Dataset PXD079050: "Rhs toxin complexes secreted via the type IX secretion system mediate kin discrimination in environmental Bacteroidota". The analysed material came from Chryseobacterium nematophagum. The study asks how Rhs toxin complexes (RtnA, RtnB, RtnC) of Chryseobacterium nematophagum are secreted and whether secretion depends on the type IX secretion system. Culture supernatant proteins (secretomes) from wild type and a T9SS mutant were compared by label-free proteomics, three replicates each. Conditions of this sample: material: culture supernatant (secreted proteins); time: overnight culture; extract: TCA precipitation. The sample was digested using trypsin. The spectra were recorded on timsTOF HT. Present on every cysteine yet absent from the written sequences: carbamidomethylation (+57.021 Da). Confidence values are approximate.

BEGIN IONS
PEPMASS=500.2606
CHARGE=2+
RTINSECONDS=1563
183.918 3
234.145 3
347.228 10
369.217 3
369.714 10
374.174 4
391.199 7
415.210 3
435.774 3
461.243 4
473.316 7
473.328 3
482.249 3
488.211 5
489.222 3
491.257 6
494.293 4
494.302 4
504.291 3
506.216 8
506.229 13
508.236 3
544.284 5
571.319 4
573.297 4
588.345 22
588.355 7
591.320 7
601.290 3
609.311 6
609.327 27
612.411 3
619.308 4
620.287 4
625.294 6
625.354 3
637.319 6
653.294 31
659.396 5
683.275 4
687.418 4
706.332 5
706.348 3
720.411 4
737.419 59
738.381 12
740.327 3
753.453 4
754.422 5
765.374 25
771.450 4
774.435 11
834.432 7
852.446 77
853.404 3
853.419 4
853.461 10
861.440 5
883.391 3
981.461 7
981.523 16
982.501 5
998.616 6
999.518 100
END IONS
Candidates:
1. FDKDFISK [0.99]
Elemental formula: C47H70N10O14
Precursor error: -0.6 ppm
Matched intensity: 57%
Backbone bonds with an ion: 7 of 7
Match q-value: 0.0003
Protein match: Aminomethyltransferase (gcvT, A0A3M7LE30)
Measured neutral mass: 998.507 Da
Residues whose order the peaks leave open: none
Identified fragments: 999.52 [prec] | 852.45 [y7] | 737.42 [y6] | 653.29 [b5] | 609.33 [y5] | 506.23 [b4] | 347.23 [y3] | 391.20 [b3] | 834.43 [y7-H2O] | 591.32 [y5-H2O] | 491.26 [prec-H2O++] | 488.21 [b4-H2O] | 494.30 [y4] | 374.17 [b3-NH3] | 369.22 [y6++] | 234.15 [y2] | 853.40 [b7]